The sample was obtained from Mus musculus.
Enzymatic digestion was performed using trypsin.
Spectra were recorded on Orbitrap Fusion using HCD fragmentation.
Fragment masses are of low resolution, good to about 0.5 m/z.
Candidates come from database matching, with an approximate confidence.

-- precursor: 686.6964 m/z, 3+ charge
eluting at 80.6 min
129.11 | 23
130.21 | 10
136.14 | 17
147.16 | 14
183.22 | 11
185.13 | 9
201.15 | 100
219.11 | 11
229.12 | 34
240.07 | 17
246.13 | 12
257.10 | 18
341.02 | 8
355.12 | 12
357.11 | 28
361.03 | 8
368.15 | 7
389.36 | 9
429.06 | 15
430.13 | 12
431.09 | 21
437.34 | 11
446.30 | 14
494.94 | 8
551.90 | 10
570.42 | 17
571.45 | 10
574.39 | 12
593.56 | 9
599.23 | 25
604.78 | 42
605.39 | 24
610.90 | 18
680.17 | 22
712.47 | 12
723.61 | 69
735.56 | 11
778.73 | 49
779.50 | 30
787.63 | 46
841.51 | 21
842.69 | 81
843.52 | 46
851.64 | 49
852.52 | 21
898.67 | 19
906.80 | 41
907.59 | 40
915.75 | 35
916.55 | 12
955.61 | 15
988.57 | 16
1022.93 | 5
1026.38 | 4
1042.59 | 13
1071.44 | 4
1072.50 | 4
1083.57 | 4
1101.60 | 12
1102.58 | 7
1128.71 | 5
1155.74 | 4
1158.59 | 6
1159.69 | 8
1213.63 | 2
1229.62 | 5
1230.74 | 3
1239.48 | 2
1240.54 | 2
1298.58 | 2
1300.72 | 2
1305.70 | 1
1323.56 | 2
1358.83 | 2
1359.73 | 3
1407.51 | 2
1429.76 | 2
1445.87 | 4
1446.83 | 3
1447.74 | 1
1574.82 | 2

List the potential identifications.
DLQQQSEQLDSVLKGLEK (confident, 99%)

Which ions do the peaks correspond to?
129.11: y1-18, 147.16: y1, 201.15: a2, 229.12: b2, 357.11: b3, 368.15: y10^3, 389.36: y3, 437.34: y8^2, 446.30: y4, 494.94: y9^2, 574.39: y5, 593.56: b10^2, 610.90: y16^3, 680.17: y12^2, 723.61: y13^2, 787.63: y14^2, 842.69: y15-18^2, 851.64: y15^2, 915.75: y16^2, 988.57: y9, 1083.57: y10-18, 1101.60: y10, 1102.58: y10 isotope, 1229.62: y11, 1230.74: y11 isotope, 1358.83: y12, 1445.87: y13, 1446.83: y13 isotope

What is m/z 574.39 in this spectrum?
m/z 574.39 corresponds to y5, i.e. the last 5 residues (KGLEK), charge 1+.

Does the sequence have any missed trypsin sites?
1 altogether: after K14.